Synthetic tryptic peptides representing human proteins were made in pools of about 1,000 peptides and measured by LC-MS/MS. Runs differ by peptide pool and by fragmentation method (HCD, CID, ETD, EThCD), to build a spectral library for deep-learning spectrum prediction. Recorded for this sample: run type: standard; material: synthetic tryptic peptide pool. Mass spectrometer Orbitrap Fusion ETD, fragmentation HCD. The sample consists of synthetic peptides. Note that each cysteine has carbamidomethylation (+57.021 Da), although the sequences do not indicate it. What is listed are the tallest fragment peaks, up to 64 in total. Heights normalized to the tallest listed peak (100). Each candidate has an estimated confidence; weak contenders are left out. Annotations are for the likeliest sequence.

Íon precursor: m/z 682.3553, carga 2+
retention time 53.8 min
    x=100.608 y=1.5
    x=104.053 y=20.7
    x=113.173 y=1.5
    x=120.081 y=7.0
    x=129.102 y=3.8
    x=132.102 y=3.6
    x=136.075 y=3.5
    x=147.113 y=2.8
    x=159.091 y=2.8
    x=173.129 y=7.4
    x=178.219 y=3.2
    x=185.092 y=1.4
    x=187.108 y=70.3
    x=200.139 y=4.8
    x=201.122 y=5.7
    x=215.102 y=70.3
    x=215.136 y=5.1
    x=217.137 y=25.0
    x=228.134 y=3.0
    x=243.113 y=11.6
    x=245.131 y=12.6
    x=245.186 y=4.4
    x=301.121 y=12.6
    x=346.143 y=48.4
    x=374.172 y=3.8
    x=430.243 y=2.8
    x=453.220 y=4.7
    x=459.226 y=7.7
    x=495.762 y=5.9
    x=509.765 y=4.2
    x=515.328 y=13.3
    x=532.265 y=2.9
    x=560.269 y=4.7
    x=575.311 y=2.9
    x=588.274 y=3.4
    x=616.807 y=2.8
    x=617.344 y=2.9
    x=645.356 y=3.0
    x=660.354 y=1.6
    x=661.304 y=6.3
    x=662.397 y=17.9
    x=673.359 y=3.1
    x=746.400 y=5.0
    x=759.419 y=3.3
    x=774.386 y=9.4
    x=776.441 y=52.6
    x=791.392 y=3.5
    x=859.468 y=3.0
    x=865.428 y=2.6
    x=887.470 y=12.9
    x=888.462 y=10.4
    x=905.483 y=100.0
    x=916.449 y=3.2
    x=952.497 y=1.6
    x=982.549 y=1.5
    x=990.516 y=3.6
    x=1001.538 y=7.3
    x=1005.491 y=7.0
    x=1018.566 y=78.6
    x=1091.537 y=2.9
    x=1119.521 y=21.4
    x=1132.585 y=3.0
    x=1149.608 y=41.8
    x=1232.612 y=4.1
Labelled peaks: 104.053 imm M, 120.081 imm F, 132.102 y1, 187.108 a2, 200.139 int NL-CO, 215.102 b2, 217.137 int ML-CO, 228.134 int NL, 245.131 int ML, 245.186 y2, 346.143 b3, 374.172 int MLE, 459.226 b4, 515.328 y4, 532.265 int NFRN, 560.269 b9++, 575.311 y9++, 588.274 b5, 616.807 b10++, 662.397 y5, 759.419 y6-NH3, 776.441 y6, 887.470 y7-H2O, 888.462 y7-NH3, 905.483 y7, 1001.538 y8-NH3, 1005.491 b8, 1018.566 y8, 1091.537 a9, 1119.521 b9, 1132.585 y9-NH3, 1149.608 y9, 1232.612 b10
Assignment: DVMLENFRNLL - 0.99
Formula: C60H98N16O18S
Precursor mass error: -0.4 ppm
Intensity explained: 84%
Backbone bonds with an ion: 9 of 10
Observed mass: 1362.696 Da
Cleavage: one end was not made by the enzyme